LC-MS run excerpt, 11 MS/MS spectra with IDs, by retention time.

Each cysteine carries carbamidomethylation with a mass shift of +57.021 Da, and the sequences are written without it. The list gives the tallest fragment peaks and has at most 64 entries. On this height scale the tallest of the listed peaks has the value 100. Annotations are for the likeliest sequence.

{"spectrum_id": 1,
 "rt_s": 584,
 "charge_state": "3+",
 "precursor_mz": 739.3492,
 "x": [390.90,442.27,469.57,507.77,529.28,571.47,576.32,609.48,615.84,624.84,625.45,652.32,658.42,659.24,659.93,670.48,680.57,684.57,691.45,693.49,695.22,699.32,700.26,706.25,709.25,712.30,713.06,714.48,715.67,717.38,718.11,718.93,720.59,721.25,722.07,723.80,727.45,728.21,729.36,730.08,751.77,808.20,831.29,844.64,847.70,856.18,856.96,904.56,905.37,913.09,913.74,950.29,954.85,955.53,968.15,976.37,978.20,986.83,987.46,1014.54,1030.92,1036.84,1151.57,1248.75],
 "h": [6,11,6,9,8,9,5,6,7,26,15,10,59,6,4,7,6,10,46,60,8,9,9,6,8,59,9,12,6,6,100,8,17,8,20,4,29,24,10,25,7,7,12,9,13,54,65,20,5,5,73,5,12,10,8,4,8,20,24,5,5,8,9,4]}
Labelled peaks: 913.74 y18^2; 693.49 y14^2; 658.42 y19^3 or b13^2; 856.18 y17^2; 691.45 y20^3; 624.84 y13^2 or b19^3; 904.56 y18-18^2; 986.83 y19^2; 720.59 y21^3; 831.29 b8; 714.48 y7; 442.27 y4; 684.57 y14-18^2; 844.64 b17^2; 507.77 y11^2; 1151.57 y12; 571.47 y17^3; 699.32 b7-17; 529.28 y5; 808.20 y16^2; 751.77 b15^2; 615.84 y13-18^2; 715.67 y7 isotope; 609.48 y18^3; 1014.54 y11; 950.29 b9-18; 576.32 y12^2; 1248.75 y13
Peptide: GSVM[Oxidation]NPNDHPHGGGEGKSPIGR, firm

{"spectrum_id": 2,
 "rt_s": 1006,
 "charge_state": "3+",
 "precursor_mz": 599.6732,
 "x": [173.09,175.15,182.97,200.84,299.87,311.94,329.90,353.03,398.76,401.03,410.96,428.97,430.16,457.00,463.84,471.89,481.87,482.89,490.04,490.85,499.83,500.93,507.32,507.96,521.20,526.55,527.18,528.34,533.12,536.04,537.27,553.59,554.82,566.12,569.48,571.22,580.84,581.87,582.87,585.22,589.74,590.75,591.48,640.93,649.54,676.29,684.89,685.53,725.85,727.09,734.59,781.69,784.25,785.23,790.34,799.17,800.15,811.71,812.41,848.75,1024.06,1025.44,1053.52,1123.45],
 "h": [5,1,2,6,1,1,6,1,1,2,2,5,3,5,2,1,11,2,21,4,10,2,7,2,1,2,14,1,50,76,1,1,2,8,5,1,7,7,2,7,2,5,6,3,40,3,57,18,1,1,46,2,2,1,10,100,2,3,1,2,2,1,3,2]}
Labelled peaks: 799.17 y16^2; 536.04 y11^2; 684.89 y14^2; 734.59 y15^2; 649.54 y13^2; 490.04 y15^3; 481.87 b5-18; 790.34 y16-17^2 or y16-18^2; 499.83 b5; 566.12 y17^3; 507.32 y10^2; 329.90 b3; 200.84 b2; 590.75 y12-18^2; 428.97 b4; 811.71 b17^2; 401.03 a4; 500.93 b5 isotope; 410.96 b4-18; 482.89 b5-18 isotope
Peptide: TVEVAVKGPGSGREAAIR, firm

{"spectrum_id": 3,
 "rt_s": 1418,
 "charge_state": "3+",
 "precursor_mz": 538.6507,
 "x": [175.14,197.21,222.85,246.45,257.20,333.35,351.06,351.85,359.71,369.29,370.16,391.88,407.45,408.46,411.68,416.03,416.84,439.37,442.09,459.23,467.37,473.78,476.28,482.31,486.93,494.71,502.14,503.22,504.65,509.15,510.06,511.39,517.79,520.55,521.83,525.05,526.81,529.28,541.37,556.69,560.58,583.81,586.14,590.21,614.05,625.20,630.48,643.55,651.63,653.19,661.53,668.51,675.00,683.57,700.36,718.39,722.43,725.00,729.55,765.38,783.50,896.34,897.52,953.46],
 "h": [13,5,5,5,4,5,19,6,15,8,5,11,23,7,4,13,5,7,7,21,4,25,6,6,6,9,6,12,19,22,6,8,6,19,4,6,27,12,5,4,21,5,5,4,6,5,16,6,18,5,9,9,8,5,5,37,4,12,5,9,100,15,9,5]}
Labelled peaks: 783.50 b7; 718.39 y7; 473.78 y9^2; 407.45 y8-18^2; 459.23 y4; 560.58 y5; 359.71 y7^2; 416.03 y12^3 or y8^2; 765.38 b7-18; 661.53 y6; 668.51 b6; 369.29 b3; 482.31 b4; 729.55 y14^2; 953.46 b9
Peptide: RVILGEDIGTTVRGK, firm

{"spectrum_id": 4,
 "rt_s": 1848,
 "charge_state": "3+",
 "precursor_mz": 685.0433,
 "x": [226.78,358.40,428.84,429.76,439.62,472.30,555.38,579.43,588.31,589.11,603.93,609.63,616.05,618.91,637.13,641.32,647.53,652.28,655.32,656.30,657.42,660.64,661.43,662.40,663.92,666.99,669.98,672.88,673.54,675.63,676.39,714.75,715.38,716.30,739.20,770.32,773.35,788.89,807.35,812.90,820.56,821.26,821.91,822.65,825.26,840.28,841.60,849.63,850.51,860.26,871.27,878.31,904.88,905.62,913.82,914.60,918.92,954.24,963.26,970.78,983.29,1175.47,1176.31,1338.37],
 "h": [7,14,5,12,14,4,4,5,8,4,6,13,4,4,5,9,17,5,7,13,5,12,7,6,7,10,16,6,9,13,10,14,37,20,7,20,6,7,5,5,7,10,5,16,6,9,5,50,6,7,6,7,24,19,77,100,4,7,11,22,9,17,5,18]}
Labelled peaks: 913.82 y15^2; 849.63 y14^2; 715.38 y6; 970.78 y16^2; 770.32 y12^2; 716.30 y6 isotope; 905.62 b15^2; 1338.37 b11; 1175.47 b10; 647.53 y16^3; 669.98 b11^2; 439.62 y7^2; 358.40 y6^2; 609.63 y15^3; 660.64 b11-18^2; 821.26 y13^2; 588.31 b10^2; 878.31 y7; 954.24 b16^2; 1176.31 b10 isotope; 841.60 b14^2
Peptide: LLEGTFQKEEYPVFKPK, firm

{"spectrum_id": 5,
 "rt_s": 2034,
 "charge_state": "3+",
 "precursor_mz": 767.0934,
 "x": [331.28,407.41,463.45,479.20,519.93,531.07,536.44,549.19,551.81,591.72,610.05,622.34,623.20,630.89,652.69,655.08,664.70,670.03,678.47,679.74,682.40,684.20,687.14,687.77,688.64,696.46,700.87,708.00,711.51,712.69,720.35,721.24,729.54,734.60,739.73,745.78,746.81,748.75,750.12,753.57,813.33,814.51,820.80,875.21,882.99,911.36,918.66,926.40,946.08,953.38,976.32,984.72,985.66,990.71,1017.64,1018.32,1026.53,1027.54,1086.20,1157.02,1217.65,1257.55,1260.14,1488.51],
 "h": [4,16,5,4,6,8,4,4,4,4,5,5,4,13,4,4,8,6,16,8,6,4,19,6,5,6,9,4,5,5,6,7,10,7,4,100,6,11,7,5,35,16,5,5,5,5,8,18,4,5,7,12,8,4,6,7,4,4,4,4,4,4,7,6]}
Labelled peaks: 813.33 y8; 687.14 b13^2; 926.40 y9; 678.47 b13-18^2; 814.51 y8 isotope; 407.41 y8^2; 630.89 b12^2; 984.72 b19^2; 729.54 y21^3; 531.07 b10^2; 331.28 y3
Peptide: LSM[Oxidation]DSAQKIAAQILPAAKDGVR, good

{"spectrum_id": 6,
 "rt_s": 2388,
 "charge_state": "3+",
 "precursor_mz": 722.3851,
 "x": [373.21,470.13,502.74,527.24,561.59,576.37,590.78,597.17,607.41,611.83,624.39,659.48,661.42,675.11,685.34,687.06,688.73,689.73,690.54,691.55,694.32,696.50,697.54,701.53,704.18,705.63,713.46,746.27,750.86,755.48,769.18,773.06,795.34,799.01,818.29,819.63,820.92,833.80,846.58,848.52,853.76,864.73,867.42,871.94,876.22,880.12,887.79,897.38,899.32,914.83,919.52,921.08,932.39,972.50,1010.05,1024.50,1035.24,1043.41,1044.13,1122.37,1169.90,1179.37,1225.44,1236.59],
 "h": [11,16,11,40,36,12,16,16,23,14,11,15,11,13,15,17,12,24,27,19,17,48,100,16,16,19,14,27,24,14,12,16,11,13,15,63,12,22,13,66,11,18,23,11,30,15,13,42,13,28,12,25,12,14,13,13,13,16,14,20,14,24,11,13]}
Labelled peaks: 848.52 b17^2; 819.63 b16^2; 696.50 b14^2; 897.38 b18^2; 527.24 y5; 561.59 b10^2; 746.27 b15^2; 1179.37 b11; 1122.37 b10; 470.13 y4; 1043.41 y11; 1236.59 b12; 820.92 y16^2; 373.21 y3
Peptide: [Gln->pyro-Glu]-QGSIRSPQWVGGGVVFGPTPR, firm

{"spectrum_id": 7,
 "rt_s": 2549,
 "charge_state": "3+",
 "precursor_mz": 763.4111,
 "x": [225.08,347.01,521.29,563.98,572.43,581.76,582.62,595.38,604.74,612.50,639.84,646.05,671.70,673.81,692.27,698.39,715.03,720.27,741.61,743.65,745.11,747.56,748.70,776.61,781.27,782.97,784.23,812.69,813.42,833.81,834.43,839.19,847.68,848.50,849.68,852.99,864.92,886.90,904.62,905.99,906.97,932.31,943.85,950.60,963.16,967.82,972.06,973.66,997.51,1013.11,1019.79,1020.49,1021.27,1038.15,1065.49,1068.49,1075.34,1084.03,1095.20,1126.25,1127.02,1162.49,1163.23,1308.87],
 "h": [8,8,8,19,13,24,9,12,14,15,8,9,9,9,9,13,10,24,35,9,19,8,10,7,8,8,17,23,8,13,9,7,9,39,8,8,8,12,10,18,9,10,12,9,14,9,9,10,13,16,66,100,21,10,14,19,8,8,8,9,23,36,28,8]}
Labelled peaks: 1162.49 y12; 581.76 y12^2; 563.98 b9^2; 784.23 b14^2 or y15-18^2; 612.50 b10^2; 1065.49 y11; 833.81 b15^2; 698.39 b12^2
Peptide: KKDM[Oxidation]ALLYFPDGATVAGVFTK, good

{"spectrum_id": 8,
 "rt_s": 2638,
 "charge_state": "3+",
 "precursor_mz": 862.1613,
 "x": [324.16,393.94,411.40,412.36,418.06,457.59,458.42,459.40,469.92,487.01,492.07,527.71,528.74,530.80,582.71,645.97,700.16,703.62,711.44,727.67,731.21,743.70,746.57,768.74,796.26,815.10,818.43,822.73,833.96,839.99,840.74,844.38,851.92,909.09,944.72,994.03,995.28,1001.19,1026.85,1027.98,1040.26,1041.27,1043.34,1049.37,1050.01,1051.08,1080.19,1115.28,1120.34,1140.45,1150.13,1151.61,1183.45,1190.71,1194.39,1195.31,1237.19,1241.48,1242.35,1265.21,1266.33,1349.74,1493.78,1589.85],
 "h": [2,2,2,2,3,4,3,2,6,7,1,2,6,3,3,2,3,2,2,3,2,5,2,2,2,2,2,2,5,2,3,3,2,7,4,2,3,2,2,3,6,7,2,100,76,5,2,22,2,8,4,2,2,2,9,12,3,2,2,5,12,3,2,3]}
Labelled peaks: 1049.37 y20^2; 1115.28 y21^2; 909.09 y17^2; 944.72 y18^2; 1027.98 b20^2; 1589.85 y15; 1349.74 b14; 1001.19 y19^2
Peptide: IGNAMPLANIPVGTVIHNIETKPGK, good

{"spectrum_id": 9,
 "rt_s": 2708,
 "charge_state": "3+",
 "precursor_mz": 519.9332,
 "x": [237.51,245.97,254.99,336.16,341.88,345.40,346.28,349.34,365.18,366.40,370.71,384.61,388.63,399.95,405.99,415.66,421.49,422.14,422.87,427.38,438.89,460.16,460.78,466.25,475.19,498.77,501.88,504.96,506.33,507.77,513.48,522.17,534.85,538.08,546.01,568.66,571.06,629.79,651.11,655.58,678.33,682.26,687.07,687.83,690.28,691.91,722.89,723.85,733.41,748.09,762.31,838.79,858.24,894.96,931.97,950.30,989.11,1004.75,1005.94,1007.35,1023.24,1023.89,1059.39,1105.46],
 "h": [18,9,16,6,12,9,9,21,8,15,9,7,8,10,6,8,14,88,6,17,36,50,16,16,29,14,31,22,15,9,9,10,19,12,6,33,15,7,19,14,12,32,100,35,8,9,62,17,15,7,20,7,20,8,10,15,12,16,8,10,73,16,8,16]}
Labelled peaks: 687.07 y11^2; 422.14 y4; 1023.24 b8; 722.89 y12^2; 438.89 b7^2; 568.66 b9^2; 682.26 y6; 341.88 y6^2; 1059.39 y9; 365.18 y3
Peptide: LAWKDFDFLGAM[Oxidation]K, firm

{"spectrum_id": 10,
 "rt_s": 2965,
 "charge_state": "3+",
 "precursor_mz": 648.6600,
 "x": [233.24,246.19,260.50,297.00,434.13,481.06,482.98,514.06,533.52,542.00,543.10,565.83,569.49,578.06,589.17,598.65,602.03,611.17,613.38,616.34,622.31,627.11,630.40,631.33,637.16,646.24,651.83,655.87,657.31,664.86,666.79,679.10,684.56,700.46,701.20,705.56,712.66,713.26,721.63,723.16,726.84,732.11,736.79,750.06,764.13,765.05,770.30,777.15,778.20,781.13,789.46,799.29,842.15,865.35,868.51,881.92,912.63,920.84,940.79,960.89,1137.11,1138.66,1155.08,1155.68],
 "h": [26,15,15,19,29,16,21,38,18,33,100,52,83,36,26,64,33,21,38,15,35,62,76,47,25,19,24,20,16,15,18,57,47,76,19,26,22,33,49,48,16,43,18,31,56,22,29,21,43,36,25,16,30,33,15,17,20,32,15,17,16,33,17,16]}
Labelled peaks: 543.10 y5; 723.16 b6; 578.06 b10^2; 622.31 b5; 865.35 y15^2; 750.06 b13^2; 705.56 y13^2; 789.46 y7; 651.83 b11^2; 611.17 y11^2; 701.20 b12^2; 481.06 y9^2; 799.29 b14^2
Peptide: TLCCSTFLGDFVPVSIK, firm

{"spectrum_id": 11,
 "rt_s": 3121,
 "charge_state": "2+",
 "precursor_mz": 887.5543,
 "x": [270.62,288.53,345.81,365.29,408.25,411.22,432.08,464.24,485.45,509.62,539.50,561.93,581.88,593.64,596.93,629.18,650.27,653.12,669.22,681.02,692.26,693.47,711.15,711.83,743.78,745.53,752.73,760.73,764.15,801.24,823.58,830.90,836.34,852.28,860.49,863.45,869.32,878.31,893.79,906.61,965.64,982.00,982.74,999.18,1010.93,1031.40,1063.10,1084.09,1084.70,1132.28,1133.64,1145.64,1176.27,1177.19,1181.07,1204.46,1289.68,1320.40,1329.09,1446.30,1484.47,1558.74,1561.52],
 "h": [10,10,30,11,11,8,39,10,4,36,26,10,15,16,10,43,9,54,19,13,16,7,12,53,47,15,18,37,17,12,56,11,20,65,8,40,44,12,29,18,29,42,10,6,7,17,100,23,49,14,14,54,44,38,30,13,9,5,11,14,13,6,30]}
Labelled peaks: 711.83 b7; 432.08 y4; 893.79 y9; 836.34 y8; 1289.68 y13; 411.22 b4-17; 485.45 b5
Peptide: SKLVGILGLGIFGSTIAK, good

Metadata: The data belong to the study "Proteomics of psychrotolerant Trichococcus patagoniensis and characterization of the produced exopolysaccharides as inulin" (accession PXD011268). Biological source: Trichococcus patagoniensis. Recorded for this sample: strain: DSM 18806T; material: cells; treatment: growth at 0 °C; extract: French press lysate, in-gel tryptic digest; fraction: gel slice d. The digestion used trypsin. Acquisition details: instrument LTQ Orbitrap, fragmentation CID. Low-resolution MS/MS; allow 0.5 m/z on fragment masses.